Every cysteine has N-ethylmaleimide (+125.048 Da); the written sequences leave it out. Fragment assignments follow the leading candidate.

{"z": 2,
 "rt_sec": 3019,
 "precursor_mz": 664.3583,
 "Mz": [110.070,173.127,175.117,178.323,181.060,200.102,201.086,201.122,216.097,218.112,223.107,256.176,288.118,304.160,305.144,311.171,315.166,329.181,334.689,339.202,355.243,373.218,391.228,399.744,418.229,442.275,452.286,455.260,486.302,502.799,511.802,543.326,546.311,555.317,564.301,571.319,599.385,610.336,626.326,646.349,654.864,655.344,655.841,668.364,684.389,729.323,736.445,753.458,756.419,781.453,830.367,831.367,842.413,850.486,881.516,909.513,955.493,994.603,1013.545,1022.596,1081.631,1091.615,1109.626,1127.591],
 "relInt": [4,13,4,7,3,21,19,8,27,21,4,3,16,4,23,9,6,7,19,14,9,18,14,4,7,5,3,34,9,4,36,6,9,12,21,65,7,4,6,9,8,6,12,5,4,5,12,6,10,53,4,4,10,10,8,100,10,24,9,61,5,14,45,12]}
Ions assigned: 175.117 = y1 +R | 373.218 = y3 +PT | 486.302 = y4 +L | 599.385 = y5 +L | 736.445 = y6 +H | 850.486 = y7 +N | 1013.545 = y8 +Y | 1127.591 = y9 +N | 564.301 = y9(2+) | 201.122 = b2 +SI | 315.166 = b3 +N | 729.323 = b6 +YNH | 842.413 = b7 +L | 955.493 = b8 +L | 173.127 = a2 | 655.344 = p-H2O(2+) | 655.841 = p-NH3(2+) | 110.070 = imm(H)
Top candidate: SINYNHLLPTR - 0.99
Calculated mass: 1326.7044 Da | Share of listed intensity explained: 18% | Neutral mass: 1326.702 Da | Residues the ladder does not order: S1-I2, P9-T10

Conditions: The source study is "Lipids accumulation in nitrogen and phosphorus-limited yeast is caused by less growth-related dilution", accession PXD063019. Species listed for the study: Yarrowia lipolytica and Rhodotorula toruloides. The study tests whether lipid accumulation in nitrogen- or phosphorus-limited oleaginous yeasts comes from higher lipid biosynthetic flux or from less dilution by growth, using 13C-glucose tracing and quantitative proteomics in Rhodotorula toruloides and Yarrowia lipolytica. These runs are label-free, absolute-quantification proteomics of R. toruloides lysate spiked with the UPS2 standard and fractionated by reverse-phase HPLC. The sample: strain: IFO0880; material: cells; method: label-free data-dependent acquisition, Orbitrap Fusion Lumos. Enzymatic digestion was performed using trypsin. Fragmentation by HCD.